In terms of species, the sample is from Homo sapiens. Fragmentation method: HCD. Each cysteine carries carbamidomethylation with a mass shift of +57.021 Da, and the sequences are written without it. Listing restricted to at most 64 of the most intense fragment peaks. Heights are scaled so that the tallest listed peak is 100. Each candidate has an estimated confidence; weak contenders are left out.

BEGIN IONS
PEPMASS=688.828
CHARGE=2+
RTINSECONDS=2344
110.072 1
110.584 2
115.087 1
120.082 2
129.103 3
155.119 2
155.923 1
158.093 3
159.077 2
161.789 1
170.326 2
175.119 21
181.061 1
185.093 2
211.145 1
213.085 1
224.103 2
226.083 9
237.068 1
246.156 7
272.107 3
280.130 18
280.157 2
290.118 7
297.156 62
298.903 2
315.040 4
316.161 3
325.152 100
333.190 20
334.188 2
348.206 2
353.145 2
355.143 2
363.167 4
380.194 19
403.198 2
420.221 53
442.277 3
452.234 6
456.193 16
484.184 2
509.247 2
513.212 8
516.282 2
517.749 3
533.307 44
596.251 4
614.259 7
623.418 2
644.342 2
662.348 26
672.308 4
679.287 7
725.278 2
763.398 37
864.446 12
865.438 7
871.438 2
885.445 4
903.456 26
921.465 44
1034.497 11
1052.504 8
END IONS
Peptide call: (pyro)-QNVMGTTEISSAR (firm)
Modifications: cyclisation to pyroglutamate on the N-terminus | Share of listed intensity explained: 82% | Bond coverage: 11 of 12 | Organism: Homo sapiens | Observed mass: 1375.641 Da
Matched peaks: y1+ at 175.119 | y2+ at 246.156 | y3+ at 333.190 | y4+ at 420.221 | y5+ at 533.307 | y6+ at 662.348 | y7+ at 763.398 | y8+ at 864.446 | y9+ at 921.465 | y10+ at 1052.504 | b2+ at 226.083 | b3+ at 325.152 | b4+ at 456.193 | b5+ at 513.212 | b6+ at 614.259 | y1-NH3+ at 158.093 | y3-NH3+ at 316.161 | y4-NH3+ at 403.198 | y5-NH3+ at 516.282 | y6-H2O+ at 644.342 | y9-H2O+ at 903.456 | y9-H2O++ at 452.234 | y10-H2O+ at 1034.497 | y10-H2O++ at 517.749 | b6-H2O+ at 596.251 | a3+ at 297.156 | GT internal at 159.077 | MGT-H2O internal at 272.107 | MGT internal at 290.118